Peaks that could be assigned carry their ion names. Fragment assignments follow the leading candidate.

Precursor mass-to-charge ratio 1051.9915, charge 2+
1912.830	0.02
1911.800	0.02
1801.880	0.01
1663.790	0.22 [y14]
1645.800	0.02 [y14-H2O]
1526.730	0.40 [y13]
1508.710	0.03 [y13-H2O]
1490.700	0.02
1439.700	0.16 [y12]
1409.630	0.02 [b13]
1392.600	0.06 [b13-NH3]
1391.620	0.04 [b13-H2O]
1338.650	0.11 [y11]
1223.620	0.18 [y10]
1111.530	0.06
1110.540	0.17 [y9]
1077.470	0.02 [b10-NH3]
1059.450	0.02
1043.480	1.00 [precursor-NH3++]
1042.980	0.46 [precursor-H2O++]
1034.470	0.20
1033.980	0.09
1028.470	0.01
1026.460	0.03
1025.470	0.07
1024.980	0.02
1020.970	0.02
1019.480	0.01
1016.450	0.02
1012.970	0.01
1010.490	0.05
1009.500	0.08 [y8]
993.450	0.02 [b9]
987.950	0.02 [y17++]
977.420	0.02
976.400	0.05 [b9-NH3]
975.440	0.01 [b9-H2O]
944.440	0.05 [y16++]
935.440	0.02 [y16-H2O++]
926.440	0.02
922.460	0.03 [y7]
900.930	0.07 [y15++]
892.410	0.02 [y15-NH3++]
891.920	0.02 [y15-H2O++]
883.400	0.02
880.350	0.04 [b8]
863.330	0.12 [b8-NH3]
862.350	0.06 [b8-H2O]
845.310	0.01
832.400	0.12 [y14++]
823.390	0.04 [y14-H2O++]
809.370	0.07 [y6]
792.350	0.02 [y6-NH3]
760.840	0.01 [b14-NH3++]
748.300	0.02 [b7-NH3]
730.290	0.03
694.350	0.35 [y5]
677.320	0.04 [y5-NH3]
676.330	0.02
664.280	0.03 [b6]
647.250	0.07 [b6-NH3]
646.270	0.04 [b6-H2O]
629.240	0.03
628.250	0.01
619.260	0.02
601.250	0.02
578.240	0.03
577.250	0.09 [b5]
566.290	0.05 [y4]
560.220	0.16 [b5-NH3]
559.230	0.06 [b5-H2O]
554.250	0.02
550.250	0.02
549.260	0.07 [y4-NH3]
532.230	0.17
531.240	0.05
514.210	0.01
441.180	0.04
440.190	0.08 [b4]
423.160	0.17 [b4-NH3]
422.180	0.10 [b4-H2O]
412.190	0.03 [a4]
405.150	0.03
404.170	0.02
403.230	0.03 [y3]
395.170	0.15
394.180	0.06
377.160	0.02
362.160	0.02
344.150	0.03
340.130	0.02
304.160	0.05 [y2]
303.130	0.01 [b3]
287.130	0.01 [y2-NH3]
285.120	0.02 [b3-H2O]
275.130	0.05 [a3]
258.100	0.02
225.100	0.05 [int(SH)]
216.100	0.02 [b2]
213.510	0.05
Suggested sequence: QSSHHSTDITSLDQYVER (0.99)
PTMs: none | Monoisotopic mass: 2101.9665 Da | Mass error: +0.9 ppm | Bonds covered: 16 of 17 | Taxon: Rattus norvegicus | Neutral mass: 2101.968 Da

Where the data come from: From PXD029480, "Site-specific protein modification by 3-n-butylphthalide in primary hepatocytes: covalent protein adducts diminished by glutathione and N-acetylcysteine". Sampled organism(s): Rattus norvegicus. The digesting enzyme was trypsin. Mass spectrometer: Q Exactive HF-X.